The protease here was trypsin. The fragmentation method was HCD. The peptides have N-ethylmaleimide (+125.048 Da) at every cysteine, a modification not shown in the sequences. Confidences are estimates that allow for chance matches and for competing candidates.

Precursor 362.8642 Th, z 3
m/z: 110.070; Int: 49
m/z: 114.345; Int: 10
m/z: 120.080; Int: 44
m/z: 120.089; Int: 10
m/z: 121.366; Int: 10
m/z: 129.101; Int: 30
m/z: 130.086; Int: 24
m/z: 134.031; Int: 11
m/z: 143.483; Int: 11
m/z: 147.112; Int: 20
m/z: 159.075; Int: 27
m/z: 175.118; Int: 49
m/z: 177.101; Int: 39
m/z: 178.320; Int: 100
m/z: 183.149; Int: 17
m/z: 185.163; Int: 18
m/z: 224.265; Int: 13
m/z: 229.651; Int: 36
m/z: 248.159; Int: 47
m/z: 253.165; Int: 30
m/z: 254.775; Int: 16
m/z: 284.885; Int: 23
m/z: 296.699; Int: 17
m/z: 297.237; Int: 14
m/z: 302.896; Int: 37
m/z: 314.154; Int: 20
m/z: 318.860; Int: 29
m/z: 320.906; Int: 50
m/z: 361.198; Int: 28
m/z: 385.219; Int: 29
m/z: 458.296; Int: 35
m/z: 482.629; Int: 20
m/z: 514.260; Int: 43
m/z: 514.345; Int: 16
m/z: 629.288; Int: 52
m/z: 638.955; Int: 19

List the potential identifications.
LRDEDPLTK
Certainty: 99%
Other contenders: none found

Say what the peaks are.
mz,ion
129.101,y1-18
130.086,y1-17
147.112,y1
229.651,y4^2+
248.159,y2
253.165,b2-17
385.219,b3
458.296,y4
514.260,b4
629.288,b5

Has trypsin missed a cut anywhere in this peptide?
1, after R2.

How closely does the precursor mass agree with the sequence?
Error -0.8 ppm vs. calculated m/z 362.8645.

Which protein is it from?
Glycosyltransferase family 49 protein (Rt10032_c06g2684, A0A511KE61, Rhodotorula toruloides), residues 569 to 577 (other genes whose proteins hold it: 3).